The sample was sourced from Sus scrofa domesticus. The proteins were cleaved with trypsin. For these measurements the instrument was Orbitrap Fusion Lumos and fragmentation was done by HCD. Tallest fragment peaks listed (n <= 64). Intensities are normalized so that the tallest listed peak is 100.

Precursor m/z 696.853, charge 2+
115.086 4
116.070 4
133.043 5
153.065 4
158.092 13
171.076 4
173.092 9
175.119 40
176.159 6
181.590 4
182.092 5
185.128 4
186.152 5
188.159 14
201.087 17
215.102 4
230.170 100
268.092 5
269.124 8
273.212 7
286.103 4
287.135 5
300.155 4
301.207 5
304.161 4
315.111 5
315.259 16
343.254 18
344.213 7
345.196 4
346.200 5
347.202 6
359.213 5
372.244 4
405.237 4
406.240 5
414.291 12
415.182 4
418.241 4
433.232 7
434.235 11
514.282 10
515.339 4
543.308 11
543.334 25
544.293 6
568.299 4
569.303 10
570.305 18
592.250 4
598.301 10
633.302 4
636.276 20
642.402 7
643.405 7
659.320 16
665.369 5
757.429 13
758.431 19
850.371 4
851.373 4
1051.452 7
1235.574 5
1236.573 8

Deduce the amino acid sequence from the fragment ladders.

The precursor is at m/z 696.853, its charge is 2+, and its neutral mass is 1391.691 Da.

y series, reading in from the C-terminus, initial value water plus a proton (19.018):
y1 175.119: +156.101 = R
y2 304.161: +129.042 = E
y(n) 636.276: +332.115 = an unassigned stretch
y(n) 850.371: +214.095 = possibly D + V (order not shown)
From the last y ion to the whole peptide (MH+): 542.33 = an unassigned stretch

The b ions, taken from the N-terminus, build up from a proton (1.007):
b1 343.254: +342.247 = L/I with the terminal +229.16
b2 414.291: +71.037 = A
b3 543.334: +129.043 = E
b4 642.402: +99.068 = V
b5 757.429: +115.027 = D

Reading, N- to C-terminus: [TMT6plex]-LAEVD[332.115 Da]ER (unresolved stretches are given as masses). Leu and Ile weigh the same, so both are written L.

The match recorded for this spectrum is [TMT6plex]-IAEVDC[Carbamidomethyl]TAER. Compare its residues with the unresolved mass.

- C[Carbamidomethyl]TA: calculated 332.115, observed 332.115
Its calculated mass is 1391.692 Da, and the precursor gives 1391.691.

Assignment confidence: 99%
Labelled peaks: 175.119 = y1, 304.161 = y2, 636.276 = y5, 850.371 = y7, 343.254 = b1, 414.291 = b2, 543.334 = b3, 642.402 = b4, 757.429 = b5, 158.092 = y1-NH3, 287.135 = y2-NH3, 315.259 = a1, 515.339 = a3, 300.155 = internal AEV, 415.182 = internal AEVD, 133.043 = immonium C(cam), 230.170 = tag ion